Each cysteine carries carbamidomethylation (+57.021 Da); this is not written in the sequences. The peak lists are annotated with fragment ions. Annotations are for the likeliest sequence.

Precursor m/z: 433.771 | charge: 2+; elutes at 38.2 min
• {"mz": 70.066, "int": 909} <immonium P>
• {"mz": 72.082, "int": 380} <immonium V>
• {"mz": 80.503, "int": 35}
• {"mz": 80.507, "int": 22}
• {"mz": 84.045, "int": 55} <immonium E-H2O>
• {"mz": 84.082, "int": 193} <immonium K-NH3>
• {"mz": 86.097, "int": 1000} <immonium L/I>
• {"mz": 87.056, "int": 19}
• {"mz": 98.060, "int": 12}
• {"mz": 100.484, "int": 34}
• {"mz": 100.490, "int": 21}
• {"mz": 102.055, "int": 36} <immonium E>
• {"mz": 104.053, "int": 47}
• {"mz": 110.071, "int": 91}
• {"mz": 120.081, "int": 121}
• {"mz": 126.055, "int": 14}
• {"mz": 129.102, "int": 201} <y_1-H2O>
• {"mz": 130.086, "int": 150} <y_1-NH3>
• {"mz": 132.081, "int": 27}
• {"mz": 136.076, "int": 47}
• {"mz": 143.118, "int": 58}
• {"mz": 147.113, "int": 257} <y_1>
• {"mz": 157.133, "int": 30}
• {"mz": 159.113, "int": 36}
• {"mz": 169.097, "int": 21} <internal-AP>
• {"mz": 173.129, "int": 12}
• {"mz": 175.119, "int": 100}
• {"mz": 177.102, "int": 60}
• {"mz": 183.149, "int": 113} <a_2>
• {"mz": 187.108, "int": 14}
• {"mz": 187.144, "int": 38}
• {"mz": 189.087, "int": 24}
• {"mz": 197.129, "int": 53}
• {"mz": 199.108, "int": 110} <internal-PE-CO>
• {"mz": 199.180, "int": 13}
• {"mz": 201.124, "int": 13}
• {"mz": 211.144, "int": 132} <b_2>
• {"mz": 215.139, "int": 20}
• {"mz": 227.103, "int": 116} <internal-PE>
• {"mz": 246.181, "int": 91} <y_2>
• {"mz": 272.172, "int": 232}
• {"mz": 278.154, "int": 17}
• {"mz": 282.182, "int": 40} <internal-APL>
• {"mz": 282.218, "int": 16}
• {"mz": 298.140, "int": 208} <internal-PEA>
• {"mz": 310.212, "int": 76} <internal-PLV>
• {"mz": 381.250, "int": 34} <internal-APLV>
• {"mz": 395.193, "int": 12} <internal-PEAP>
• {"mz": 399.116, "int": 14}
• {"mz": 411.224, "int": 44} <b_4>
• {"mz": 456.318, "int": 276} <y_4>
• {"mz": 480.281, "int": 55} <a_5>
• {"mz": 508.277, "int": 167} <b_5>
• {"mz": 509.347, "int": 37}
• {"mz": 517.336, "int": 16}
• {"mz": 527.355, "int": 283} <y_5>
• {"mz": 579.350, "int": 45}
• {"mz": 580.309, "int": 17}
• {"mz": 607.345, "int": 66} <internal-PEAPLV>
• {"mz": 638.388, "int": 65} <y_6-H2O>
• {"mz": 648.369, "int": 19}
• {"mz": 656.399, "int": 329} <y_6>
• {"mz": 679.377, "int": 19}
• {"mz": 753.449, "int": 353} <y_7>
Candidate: LPEAPLVK (very strong, 99%)
Modified residues: none | Formula: C41H71N9O11 | Explained intensity: 81% | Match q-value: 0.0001 | Protein match: Glycylpeptide N-tetradecanoyltransferase (A0A3Q0KKD2) | Protein positions: 291-298 | Organism: Schistosoma mansoni | Measured neutral mass: 865.527 Da

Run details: organism=Schistosoma mansoni. Conditions of this sample: material: esophageal fragment; time: adult, 45 days after mouse infection. Cleavage enzyme: trypsin.